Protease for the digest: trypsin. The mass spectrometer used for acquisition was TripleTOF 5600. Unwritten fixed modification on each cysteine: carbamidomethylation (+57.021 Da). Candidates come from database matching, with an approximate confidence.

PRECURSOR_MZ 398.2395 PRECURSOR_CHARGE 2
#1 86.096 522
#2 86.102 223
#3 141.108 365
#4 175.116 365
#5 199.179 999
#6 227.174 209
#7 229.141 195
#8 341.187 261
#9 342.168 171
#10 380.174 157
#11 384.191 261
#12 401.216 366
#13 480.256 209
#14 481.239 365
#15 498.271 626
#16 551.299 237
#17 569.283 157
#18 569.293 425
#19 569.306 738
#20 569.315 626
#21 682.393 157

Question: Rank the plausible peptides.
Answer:
  ILAPRPE - strong

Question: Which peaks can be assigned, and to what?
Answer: 199.18 a2 | 569.31 y5 | 498.27 y4 | 86.10 Imm-L/I | 401.22 y3 | 481.24 y4-NH3 | 384.19 y3-NH3 | 551.30 y5-H2O | 227.17 b2 | 480.26 y4-H2O | 682.39 y6

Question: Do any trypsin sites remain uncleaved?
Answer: No site was missed.

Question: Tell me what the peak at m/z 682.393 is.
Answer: Ion y6 is the peak at m/z 682.393: the last 6 residues (LAPRPE), charge 1+.

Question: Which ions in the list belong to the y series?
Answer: y3, y4, y5 and y6.

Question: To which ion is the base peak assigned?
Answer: The ion a2 accounts for m/z 199.179: the first 2 residues (IL), charge 1+, minus CO.